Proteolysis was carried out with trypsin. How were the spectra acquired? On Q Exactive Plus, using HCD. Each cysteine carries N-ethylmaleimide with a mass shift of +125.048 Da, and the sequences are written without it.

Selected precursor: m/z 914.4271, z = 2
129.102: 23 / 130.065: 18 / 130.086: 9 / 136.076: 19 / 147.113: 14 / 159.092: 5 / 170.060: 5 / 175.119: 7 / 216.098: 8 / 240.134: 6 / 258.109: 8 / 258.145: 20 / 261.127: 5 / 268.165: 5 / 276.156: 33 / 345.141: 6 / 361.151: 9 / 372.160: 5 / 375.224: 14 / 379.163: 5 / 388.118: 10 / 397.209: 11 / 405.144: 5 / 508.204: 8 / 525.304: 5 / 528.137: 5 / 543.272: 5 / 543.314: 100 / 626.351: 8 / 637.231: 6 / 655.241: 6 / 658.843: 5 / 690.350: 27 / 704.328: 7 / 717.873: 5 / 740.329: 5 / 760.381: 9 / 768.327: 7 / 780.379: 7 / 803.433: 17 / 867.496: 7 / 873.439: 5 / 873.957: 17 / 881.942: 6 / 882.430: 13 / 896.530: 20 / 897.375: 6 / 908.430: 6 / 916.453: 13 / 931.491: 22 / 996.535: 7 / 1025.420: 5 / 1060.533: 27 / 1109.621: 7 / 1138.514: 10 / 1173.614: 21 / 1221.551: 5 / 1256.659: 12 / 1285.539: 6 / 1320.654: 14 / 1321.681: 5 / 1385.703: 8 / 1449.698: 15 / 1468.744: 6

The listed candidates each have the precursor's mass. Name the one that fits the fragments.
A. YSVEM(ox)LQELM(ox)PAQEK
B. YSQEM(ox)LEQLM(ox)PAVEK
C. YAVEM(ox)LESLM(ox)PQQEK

Best fit: B
Matched fragment ions of the b and y series: 2 for A, 19 for B and 2 for C.

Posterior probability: 0.99
Assignments: 543.314 y5, 276.156 y2, 1060.533 y9, 690.350 y6, 129.102 y1-H2O, 931.491 y8, 1173.614 y10, 258.145 y2-H2O, 136.076 immonium Y, 803.433 y7, 1449.698 y12, 1320.654 y11, 147.113 y1, 375.224 y3, 882.430 precursor-CH4SO 2+, 1256.659 y11-CH4SO, 397.209 int PAVE, 1138.514 b9, 361.151 b3-H2O, 130.086 y1-NH3, 1385.703 y12-CH4SO, 216.098 int SQ, 258.109 int QE, 508.204 b4, 626.351 y6-CH4SO, 704.328 b6-CH4SO, 867.496 y8-CH4SO, 780.379 y13-H2O 2+, 1109.621 y10-CH4SO, 996.535 y9-CH4SO, 768.327 b6, 345.141 int SQE, 897.375 b7, 1285.539 b10, 655.241 b5, 637.231 b5-H2O, 268.165 int PAV, 525.304 y5-H2O, 740.329 a6, 379.163 b3, 405.144 int QEM(ox), 1025.420 b8, 261.127 int M(ox)L, 1221.551 b10-CH4SO